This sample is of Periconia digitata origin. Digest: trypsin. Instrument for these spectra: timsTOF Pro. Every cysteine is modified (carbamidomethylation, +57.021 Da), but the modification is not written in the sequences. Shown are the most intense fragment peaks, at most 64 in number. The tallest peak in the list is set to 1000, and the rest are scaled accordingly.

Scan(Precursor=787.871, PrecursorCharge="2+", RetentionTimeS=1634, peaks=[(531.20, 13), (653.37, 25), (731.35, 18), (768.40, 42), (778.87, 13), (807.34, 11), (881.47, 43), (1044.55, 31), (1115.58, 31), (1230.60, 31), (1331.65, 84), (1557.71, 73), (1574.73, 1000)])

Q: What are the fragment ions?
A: 653.37: y5, 768.40: y6 +D, 881.47: y7 +I, 1044.55: y8 +Y, 1115.58: y9 +A, 1230.60: y10 +D, 1331.65: y11 +T, 531.20: b5, 807.34: b7 +YI, 778.87: precursor-H2O++, 1574.73: precursor

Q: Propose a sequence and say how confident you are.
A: NETDAYIDHVLER (prob. 99%)

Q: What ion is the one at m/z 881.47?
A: m/z 881.47, ion y7, the last 7 residues (IDHVLER), charge 1+.